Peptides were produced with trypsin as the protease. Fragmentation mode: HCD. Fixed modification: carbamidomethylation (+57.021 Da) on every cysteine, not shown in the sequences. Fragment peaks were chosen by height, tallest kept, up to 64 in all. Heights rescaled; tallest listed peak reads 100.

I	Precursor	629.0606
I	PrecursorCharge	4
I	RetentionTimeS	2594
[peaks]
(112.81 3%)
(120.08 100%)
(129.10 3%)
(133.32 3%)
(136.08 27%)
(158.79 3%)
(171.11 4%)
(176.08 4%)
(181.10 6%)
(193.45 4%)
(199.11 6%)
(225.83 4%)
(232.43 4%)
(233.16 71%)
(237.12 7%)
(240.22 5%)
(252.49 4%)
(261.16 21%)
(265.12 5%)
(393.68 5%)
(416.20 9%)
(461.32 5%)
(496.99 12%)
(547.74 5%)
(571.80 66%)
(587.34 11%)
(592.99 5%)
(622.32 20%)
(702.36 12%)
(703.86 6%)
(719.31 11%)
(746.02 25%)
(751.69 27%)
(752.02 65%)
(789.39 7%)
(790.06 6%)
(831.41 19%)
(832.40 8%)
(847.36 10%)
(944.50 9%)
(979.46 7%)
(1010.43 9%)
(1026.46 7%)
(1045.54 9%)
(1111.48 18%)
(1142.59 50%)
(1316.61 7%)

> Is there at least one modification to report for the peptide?
No, none to report.

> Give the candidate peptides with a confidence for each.
FLNGRFEDQYTPTIEDFHRK
Confidence: 0.99

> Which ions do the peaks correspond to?
imm(F) 120.08
y1-H2O 129.10
imm(Y) 136.08
internal-TP-CO 171.11
internal-TP-H2O 181.10
internal-TP 199.11
a2 233.16
internal-YT-CO 237.12
b2 261.16
internal-YT 265.12
y9^2 571.80
y4 587.34
y10^2 622.32
y5 702.36
y11^2 703.86
y18^3 751.69
y18^3 M+1 752.02
y19^3 789.39
y6 831.41
y7 944.50
b8 979.46
y8 1045.54
y9 1142.59

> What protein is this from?
GTP-binding protein Rhes (RASD2, Q96D21), residues 39 to 58.

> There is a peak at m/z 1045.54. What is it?
The peak at m/z 1045.54 is assigned to y8, which represents the last 8 residues (TIEDFHRK), charge 1+.